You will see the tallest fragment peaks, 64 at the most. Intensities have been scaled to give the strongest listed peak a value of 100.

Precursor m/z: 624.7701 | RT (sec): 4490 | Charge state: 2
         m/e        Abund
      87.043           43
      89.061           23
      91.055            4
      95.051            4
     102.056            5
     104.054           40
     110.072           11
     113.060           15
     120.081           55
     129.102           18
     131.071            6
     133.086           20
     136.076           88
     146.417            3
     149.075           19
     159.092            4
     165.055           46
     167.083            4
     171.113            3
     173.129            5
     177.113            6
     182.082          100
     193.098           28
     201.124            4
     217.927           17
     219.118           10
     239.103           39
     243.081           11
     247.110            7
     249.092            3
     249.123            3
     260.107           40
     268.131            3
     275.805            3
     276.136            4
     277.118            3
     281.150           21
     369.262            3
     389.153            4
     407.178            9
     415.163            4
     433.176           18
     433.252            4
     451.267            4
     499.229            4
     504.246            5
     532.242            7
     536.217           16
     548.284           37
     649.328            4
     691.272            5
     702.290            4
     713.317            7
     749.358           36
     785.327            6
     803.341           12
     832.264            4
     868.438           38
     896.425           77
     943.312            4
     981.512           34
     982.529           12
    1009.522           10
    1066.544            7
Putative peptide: MQFEPSTM[Oxidation]VY
Estimated confidence: confident, 99%
Modified residues: oxidation on M8
Formula: C55H81N11O18S2
Theoretical neutral mass: 1247.5202 Da
Intensity explained: 39%
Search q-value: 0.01
Species: Homo sapiens
Precursor neutral mass: 1247.526 Da
Stretches of unproven order: M1-Q2, P5-M8
Fragment matches: 102.056 = immonium E | 104.054 = immonium M | 120.081 = immonium F | 136.076 = immonium Y | 182.082 = y1+ | 243.081 = b2-NH3+ | 260.107 = b2+ | 281.150 = y2+ | 407.178 = b3+ | 433.176 = internal PSTM[Oxidation] | 532.242 = internal PSTM[Oxidation]V | 536.217 = b4+ | 702.290 = b6-H2O+ | 713.317 = y6+ | 803.341 = b7-H2O+

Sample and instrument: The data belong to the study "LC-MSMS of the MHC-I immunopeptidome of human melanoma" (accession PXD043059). Taxonomy: Homo sapiens. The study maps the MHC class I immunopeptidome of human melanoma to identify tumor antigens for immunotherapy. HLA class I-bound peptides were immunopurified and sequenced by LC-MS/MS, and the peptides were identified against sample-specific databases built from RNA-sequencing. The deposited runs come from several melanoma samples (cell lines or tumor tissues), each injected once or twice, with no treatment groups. Conditions of this sample: extract: MHC class I immunoprecipitated peptides. Note that the peptides were measured with no protease digestion. Instrument = orbitrap.